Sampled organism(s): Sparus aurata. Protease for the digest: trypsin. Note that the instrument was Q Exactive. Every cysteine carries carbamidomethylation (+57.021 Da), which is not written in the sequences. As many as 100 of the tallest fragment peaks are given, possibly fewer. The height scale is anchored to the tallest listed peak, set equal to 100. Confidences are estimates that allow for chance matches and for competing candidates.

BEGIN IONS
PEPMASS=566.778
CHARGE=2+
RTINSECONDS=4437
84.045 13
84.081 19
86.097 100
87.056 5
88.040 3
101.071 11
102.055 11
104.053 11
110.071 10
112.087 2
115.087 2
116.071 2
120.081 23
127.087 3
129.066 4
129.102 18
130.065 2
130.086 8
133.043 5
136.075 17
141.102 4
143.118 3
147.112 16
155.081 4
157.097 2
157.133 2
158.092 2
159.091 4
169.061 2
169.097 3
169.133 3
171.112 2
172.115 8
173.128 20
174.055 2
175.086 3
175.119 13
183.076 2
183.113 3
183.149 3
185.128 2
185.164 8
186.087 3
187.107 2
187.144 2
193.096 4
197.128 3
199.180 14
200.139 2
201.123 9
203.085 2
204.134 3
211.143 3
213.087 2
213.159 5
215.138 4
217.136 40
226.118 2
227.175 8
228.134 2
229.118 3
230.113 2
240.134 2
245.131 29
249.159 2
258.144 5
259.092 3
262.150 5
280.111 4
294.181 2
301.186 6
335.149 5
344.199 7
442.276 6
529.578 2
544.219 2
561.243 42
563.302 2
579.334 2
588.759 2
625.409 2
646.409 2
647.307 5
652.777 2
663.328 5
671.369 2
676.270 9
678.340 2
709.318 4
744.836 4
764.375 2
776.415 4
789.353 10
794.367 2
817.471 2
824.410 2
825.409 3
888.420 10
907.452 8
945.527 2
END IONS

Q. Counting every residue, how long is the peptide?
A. 9 residues long.

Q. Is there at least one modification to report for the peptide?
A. No.

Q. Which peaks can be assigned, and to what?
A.
- imm L/I, 86.097
- y4, 561.243
- a2, 217.136
- b2, 245.131
- y1, 175.119
- imm E-H2O, 84.045
- imm M, 104.053
- imm E, 102.055
- y7, 888.420
- y6, 789.353
- y5, 676.270
- b3, 344.199
- imm C(cam), 133.043
- y2, 335.149
- imm D, 88.040
- y4-NH3, 544.219
- imm R-NH3, 112.087
- y1-NH3, 158.092

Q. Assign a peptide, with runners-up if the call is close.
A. MLVIDPECR
Reliability: 99%

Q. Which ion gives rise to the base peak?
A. m/z 86.097 is due to imm L/I, that is, the immonium ion of leucine or isoleucine.

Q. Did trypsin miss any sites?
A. Zero.

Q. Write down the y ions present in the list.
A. y1, y2, y4, y5, y6 and y7.

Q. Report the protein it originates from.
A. Stress-activated protein kinase JNK (MAPK9, A0A671VSG3), residues 333 to 341.